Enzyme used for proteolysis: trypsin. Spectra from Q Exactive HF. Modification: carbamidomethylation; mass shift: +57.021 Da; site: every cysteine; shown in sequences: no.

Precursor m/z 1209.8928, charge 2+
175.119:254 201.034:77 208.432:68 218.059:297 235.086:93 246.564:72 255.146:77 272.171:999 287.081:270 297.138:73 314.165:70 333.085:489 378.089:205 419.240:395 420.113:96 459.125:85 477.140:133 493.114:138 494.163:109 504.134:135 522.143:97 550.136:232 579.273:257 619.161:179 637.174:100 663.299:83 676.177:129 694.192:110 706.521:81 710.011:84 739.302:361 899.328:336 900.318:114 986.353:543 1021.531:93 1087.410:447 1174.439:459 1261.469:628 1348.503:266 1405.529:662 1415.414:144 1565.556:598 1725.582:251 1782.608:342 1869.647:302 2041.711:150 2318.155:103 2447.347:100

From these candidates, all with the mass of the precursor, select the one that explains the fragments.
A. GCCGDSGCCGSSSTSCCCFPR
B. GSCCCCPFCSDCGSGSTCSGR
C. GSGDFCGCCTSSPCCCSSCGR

GCCGDSGCCGSSSTSCCCFPR, labeled A. A count of matched b and y ions gives 22 for A, 1 for B and 1 for C.

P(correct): 0.99
Annotation: 272.171 [y2], 1405.529 [y12], 1261.469 [y10], 1565.556 [y13], 986.353 [y7], 333.085 [internal CGD], 1174.439 [y9], 1087.410 [y8], 419.240 [y3], 739.302 [y5], 1782.608 [y15], 899.328 [y6], 1869.647 [y16], 218.059 [b2], 1348.503 [y11], 579.273 [y4], 175.119 [y1], 1725.582 [y14], 550.136 [b5], 378.089 [b3], 619.161 [b6-H2O], 2041.711 [y18], 1415.414 [b14-H2O], 493.114 [internal CCGD], 676.177 [b7-H2O], 694.192 [b7], 637.174 [b6], 522.143 [a5], 255.146 [y2-NH3]